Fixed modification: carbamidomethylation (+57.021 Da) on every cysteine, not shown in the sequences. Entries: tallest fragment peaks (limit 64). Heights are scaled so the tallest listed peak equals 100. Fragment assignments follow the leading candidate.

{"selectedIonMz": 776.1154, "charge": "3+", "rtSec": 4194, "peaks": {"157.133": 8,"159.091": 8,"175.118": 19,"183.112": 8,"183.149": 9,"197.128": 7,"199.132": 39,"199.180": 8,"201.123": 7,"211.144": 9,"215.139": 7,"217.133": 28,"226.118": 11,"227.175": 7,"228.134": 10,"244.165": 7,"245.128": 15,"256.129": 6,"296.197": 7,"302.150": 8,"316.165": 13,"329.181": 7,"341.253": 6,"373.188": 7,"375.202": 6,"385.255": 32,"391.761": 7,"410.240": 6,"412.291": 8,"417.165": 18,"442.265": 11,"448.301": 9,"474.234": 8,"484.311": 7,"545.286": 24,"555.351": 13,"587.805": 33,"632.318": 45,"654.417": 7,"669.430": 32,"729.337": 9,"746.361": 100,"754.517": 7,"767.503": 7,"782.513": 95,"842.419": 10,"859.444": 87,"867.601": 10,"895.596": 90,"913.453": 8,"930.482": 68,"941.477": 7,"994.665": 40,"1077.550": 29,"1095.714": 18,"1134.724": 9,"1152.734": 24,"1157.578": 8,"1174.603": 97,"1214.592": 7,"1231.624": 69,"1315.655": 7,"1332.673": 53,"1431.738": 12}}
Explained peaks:
175.118,y1
183.112,internal VT-H2O
199.180,internal LL-CO
201.123,internal VT
211.144,b2-NH3
217.133,internal PF-CO
227.175,internal LL
228.134,internal LN
245.128,internal PF
256.129,internal TGP
302.150,internal GPF
316.165,internal PFA
329.181,internal LASG
341.253,b3
373.188,internal GPFA
385.255,y3
391.761,b8^2
412.291,b4
448.301,b9^2
545.286,y4
587.805,y10^2
632.318,y5
669.430,b7
729.337,y6-NH3
746.361,y6
754.517,a8
782.513,b8
842.419,y7-NH3
859.444,y7
867.601,a9
895.596,b9
913.453,y8-NH3
930.482,y8
994.665,b10
1077.550,y9
1095.714,b11
1134.724,b12-H2O
1152.734,b12
1157.578,y10-NH3
1174.603,y10
1214.592,y11-NH3
1231.624,y11
1315.655,y12-NH3
1332.673,y12
1431.738,y13
Match: KVLASGLLLVTGPFALNSCPLR - very strong
Mods: only the fixed ones; Elemental formula: C106H180N28O28S; Monoisotopic mass: 2325.3243 Da; Precursor mass error: +0.0 ppm; Share of listed intensity explained: 86%; From protein: Large ribosomal subunit protein eL6 (RpL6, Q9V9W3); Position in protein: 136-157; Taxon: Drosophila melanogaster; Residues the ladder does not order: K1-L3, S5-L7, P20-L21

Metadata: The sample was taken from Drosophila melanogaster. Conditions of this sample: material: ovary; genotype: transgenic Zucchini-TurboID; treatment: bait: Zucchini-TurboID; extract: streptavidin-enriched biotinylated peptides. The peptides come from proteins digested with trypsin. Tandem mass spectra were obtained on Orbitrap Eclipse by means of HCD fragmentation.